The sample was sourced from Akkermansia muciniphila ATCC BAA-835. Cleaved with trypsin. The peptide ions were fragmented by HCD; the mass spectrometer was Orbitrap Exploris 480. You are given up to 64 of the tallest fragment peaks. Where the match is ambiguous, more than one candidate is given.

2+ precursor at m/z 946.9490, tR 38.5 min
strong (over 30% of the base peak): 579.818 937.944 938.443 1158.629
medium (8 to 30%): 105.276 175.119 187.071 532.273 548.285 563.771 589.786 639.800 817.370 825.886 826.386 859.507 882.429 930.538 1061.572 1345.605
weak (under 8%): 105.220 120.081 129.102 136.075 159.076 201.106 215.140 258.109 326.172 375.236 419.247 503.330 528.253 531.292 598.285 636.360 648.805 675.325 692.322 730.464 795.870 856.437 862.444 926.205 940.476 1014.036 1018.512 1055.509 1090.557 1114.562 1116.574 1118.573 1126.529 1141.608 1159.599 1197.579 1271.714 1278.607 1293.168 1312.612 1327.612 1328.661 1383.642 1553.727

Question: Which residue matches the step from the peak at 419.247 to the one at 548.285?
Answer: Spacing 129.038 -> glutamate (E), residue mass 129.043.

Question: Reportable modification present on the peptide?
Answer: The answer is no.

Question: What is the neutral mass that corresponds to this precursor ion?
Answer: It is 1891.883 Da, since (m/z − 1.00728) × 2 gives that value.

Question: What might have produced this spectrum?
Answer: ELPPYDDRLMDELMR [confident, 99%]

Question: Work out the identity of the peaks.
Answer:
136.08 imm. Y
175.12 y1
215.14 a2
419.25 y3
532.27 y8++
548.29 y4
589.79 y9++
817.37 y13-NH3++
825.89 y13++
826.39 y13++ iso1
882.43 y14++
937.94 precursor-H2O++
938.44 precursor-NH3++
1327.61 b11-H2O
1345.61 b11
1553.73 y12